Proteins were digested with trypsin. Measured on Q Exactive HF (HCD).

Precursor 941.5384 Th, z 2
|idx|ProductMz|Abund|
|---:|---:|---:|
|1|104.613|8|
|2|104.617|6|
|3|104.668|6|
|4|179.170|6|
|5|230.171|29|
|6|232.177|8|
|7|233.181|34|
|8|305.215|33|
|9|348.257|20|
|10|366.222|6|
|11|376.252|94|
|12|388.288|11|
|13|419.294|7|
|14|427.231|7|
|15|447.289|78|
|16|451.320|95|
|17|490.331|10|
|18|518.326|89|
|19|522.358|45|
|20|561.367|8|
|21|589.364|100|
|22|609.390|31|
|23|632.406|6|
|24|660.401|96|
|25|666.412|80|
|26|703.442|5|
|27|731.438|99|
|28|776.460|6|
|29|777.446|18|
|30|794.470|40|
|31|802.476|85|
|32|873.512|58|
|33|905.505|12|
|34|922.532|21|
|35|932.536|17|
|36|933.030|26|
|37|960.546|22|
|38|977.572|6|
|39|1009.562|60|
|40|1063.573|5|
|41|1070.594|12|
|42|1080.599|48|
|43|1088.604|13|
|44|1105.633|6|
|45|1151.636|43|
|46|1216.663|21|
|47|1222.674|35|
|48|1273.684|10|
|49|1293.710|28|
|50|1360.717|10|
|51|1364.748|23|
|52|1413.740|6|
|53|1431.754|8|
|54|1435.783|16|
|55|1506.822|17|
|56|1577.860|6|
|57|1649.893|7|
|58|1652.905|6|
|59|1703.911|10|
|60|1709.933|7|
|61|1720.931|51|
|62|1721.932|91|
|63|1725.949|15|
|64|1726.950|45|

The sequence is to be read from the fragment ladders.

Since the precursor at m/z 941.5384 has charge 2+, its neutral mass is 1881.062 Da.

y series, reading in from the C-terminus, initial value water plus a proton (19.018):
y1 451.320: +432.302 = K(+304.21)
y2 522.358: +71.038 = A
y3 609.390: +87.032 = S
y4 666.412: +57.022 = G
y5 794.470: +128.058 = Q
y6 922.532: +128.062 = Q
y7 1009.562: +87.030 = S
y8 1080.599: +71.037 = A
y9 1151.636: +71.037 = A
y10 1222.674: +71.038 = A
y11 1293.710: +71.036 = A
y12 1364.748: +71.038 = A
y13 1435.783: +71.035 = A
y14 1506.822: +71.039 = A
Whole peptide (MH+) minus the last y ion: 375.25 = A with the terminal +304.21

Take a proton (1.007) as the start and read the b series from the N-terminus:
b1 376.252: +375.245 = A with the terminal +304.21
b2 447.289: +71.037 = A
b3 518.326: +71.037 = A
b4 589.364: +71.038 = A
b5 660.401: +71.037 = A
b6 731.438: +71.037 = A
b7 802.476: +71.038 = A
b8 873.512: +71.036 = A
b9 960.546: +87.034 = S
b10 1088.604: +128.058 = Q
b11 1216.663: +128.059 = Q
b12 1273.684: +57.021 = G
b13 1360.717: +87.033 = S
b14 1431.754: +71.037 = A
Beyond the last b ion, up to the whole peptide (MH+, less water): 432.30 = K(+304.21)

The matched peptide is (tmtpro)-AAAAAAAASQQGSAK(tmtpro), calculated mass 1881.057 Da.

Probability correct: 99%
Interpreted peaks: whole tag = 305.215; a1 = 348.257; b1 = 376.252; a2 = 419.294; b2 = 447.289; y1 = 451.320; a3 = 490.331; b3 = 518.326; y2 = 522.358; a4 = 561.367; b4 = 589.364; y3 = 609.390; a5 = 632.406; b5 = 660.401; y4 = 666.412; a6 = 703.442; b6 = 731.438; y5-H2O = 776.460; y5-NH3 = 777.446; y5 = 794.470; b7 = 802.476; b8 = 873.512; y6-NH3 = 905.505; y6 = 922.532; prec-H2O 2+ = 932.536; prec-NH3 2+ = 933.030; b9 = 960.546; y7 = 1009.562; y8-NH3 = 1063.573; b10-H2O = 1070.594; y8 = 1080.599; b10 = 1088.604; y9 = 1151.636; b11 = 1216.663; y10 = 1222.674; b12 = 1273.684; y11 = 1293.710; b13 = 1360.717; y12 = 1364.748; b14-H2O = 1413.740; b14 = 1431.754; y13 = 1435.783; y14 = 1506.822